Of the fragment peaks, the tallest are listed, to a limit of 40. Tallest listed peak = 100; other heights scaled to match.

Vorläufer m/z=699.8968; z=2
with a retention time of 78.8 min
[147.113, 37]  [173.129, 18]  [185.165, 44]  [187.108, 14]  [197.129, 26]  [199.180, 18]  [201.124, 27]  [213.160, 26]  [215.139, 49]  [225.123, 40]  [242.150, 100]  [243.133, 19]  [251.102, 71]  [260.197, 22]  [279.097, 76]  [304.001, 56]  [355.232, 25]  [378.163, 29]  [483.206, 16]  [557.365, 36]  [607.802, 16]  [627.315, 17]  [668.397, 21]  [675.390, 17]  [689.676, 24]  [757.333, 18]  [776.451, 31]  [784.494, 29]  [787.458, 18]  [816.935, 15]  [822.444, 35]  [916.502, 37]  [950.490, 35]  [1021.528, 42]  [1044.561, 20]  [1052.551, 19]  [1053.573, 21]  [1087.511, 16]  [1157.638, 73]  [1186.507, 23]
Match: LQLQEDELAVLK
Estimated probability: 0.99
Modified residues: none
Monoisotopic mass: 1397.7766 Da
Precursor mass error: +1.8 ppm
Matched intensity: 29%
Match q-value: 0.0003
Protein match: EMAP like 2 (EML2, A0A3Q1LJU5)
Protein's organism: Bos taurus
Neutral mass: 1397.779 Da
Order not fixed by the main ion series: L1-Q2, D6-V10
Ion assignments: y1 at 147.113 | b2-NH3 at 225.123 | b2 at 242.150 | y2 at 260.197 | b3 at 355.232 | y7 at 787.458 | y8 at 916.502 | y9 at 1044.561 | y10 at 1157.638

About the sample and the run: The origin of the sample is Bos taurus. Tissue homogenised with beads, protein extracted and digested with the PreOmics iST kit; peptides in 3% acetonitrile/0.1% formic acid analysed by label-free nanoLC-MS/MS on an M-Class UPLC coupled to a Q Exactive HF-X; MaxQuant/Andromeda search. Experimental condition: material: hypothalamic arcuate nucleus. enzyme=trypsin. Fragmentation: HCD.